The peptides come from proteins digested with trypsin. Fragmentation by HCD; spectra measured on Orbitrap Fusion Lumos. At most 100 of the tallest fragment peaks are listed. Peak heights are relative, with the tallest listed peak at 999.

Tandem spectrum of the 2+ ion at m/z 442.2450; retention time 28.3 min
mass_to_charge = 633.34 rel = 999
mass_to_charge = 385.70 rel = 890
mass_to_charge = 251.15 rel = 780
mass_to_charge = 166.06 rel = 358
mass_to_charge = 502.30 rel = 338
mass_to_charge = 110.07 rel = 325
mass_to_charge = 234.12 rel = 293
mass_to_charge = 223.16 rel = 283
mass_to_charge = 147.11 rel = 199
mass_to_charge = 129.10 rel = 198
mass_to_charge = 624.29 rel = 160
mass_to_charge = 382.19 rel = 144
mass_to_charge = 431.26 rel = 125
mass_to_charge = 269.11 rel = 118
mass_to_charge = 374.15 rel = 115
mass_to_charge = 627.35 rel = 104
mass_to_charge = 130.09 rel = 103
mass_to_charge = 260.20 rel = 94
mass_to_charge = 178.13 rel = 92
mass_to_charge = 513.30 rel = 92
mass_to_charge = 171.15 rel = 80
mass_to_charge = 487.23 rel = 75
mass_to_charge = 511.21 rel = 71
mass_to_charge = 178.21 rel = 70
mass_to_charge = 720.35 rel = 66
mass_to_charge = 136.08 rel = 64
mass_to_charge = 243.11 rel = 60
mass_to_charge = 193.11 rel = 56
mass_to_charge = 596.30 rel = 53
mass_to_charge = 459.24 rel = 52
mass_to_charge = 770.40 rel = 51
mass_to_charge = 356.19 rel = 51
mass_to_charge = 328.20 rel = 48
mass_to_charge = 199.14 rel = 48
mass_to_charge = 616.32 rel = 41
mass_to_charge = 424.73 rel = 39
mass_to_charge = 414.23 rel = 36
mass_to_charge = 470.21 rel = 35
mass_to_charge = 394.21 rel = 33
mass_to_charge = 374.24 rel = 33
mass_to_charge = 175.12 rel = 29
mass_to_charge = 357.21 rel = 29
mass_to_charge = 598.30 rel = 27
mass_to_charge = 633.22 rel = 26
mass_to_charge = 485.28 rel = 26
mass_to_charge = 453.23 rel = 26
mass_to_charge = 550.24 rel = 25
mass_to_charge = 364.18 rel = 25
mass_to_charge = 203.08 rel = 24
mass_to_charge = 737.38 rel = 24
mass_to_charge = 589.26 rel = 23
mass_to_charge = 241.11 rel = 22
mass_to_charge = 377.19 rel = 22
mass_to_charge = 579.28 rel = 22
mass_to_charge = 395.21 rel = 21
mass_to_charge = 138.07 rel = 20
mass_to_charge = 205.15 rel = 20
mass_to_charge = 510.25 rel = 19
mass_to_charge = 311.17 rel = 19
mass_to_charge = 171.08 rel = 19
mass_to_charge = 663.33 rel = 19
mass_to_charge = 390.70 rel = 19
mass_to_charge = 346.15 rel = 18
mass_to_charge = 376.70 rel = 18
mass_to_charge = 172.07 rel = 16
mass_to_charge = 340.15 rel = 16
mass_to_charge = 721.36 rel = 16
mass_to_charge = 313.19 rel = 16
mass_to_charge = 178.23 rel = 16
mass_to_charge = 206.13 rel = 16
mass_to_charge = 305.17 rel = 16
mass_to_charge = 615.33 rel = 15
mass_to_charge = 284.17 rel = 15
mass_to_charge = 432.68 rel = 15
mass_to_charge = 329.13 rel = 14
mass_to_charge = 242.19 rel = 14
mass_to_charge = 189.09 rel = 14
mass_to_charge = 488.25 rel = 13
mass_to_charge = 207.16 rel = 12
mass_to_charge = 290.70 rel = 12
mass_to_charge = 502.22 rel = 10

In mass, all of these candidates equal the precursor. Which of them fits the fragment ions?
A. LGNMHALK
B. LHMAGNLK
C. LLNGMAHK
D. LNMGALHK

Answer: B

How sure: 0.99
Labelled peaks: immonium H 110.07, y1-H2O 129.10, y1-NH3 130.09, y1 147.11, GN internal 172.07, MA internal 203.08, a2 223.16, HM-CO internal 241.11, y2-H2O 242.19, AGN internal 243.11, b2 251.15, y2 260.20, HM internal 269.11, HMA internal 340.15, AGNL internal 356.19, b3-H2O 364.18, MAGN internal 374.15, y3 374.24, y7-NH3^2 377.19, b3 382.19, y7^2 385.70, y4-NH3 414.23, y4 431.26, b4 453.23, y5-NH3 485.28, y5 502.30, b5 510.25, a6 596.30, y6-NH3 616.32, b6 624.29, y6 633.34, b7-NH3 720.35, b7 737.38, y7 770.40